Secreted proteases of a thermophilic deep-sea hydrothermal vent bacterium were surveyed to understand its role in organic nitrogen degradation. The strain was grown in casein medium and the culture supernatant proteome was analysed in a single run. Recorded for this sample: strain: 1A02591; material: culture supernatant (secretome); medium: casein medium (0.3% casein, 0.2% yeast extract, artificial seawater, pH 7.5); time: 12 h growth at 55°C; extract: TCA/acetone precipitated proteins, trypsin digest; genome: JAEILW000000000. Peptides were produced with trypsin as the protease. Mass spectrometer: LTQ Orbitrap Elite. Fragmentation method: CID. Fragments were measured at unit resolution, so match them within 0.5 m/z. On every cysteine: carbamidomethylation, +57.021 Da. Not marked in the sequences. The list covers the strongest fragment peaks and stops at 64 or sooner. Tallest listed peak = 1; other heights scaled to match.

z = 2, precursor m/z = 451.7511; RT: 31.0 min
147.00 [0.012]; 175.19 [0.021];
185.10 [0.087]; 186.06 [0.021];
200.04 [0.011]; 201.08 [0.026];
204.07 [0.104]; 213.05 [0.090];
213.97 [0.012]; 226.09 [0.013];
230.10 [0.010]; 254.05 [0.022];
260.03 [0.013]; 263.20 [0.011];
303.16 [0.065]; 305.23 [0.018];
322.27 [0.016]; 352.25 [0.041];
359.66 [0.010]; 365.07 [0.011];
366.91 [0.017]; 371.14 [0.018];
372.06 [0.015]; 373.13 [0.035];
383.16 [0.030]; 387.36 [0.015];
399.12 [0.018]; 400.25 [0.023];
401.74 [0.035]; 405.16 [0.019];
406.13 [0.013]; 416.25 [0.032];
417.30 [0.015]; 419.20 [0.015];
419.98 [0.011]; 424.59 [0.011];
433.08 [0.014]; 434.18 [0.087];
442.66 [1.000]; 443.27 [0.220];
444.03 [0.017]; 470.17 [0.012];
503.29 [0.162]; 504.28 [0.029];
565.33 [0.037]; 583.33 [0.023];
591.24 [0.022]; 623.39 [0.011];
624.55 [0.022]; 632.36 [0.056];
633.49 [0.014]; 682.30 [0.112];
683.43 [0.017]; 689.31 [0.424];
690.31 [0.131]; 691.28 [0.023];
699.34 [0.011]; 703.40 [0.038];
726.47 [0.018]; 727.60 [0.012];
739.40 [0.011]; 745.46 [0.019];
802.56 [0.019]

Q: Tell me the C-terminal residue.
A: The residue is lysine (K).

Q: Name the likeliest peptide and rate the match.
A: QAAESLVGK
ID confidence: 0.99

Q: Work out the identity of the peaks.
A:
442.66,precursor-H2O(2+)
503.29,y5
682.30,b7-NH3
204.07,y2
303.16,y3
632.36,y6
352.25,y7(2+)
703.40,y7
416.25,y4
383.16,b4-NH3
504.28,y5 M+1
400.25,b4
583.33,b6-NH3
254.05,b3-NH3
683.43,b7-NH3 M+1
633.49,y6 M+1

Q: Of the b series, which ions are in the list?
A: b4.

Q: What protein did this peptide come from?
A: Putative ABC transport system substrate-binding protein (HNR31_001954, A0A7W0BY26), residues 218 to 226; the same sequence is also encoded elsewhere (other genes: 1).